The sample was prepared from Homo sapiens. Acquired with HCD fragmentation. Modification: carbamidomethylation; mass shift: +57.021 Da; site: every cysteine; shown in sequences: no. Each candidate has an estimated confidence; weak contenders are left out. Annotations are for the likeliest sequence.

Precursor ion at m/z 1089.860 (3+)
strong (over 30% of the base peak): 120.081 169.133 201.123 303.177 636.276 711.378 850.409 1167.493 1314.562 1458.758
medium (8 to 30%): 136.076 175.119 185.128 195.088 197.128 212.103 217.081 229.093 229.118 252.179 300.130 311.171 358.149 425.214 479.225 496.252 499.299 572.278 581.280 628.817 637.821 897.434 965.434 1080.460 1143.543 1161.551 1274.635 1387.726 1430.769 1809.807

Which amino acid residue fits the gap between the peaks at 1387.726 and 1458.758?
Difference 71.032, in line with alanine (A) (residue mass 71.037).

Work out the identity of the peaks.
175.119: y1 +R; 303.177: y2 +Q; 636.276: y5 +SMD; 850.409: y7 +TL; 965.434: y8 +D; 1080.460: y9 +D; 1167.493: y10 +S; 1314.562: y11 +F; 1809.807: y16; 499.299: b5; 711.378: b7 +PD; 897.434: b9 +GE; 1161.551: b11 +YT; 581.280: b11++; 1274.635: b12 +L; 637.821: b12++; 1387.726: b13 +L; 1458.758: b14 +A; 212.103: b3-H2O; 1143.543: b11-H2O; 572.278: b11-H2O++; 628.817: b12-H2O++; 1430.769: a14; 169.133: internal-PV-CO; 185.128: internal-AL; 197.128: internal-PV; 201.123: internal-LS; 217.081: internal-DT; 229.093: internal-NN; 300.130: internal-NNA; 311.171: internal-PVN; 425.214: internal-PVNN; 496.252: internal-PVNNA; 120.081: imm. F; 136.076: imm. Y

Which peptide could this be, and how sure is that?
ASALRPDGEYTLLAPVNNAFSDDTLSMDQR - near certain, 99%

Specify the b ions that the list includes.
b5, b7, b9, b11, b12, b13 and b14.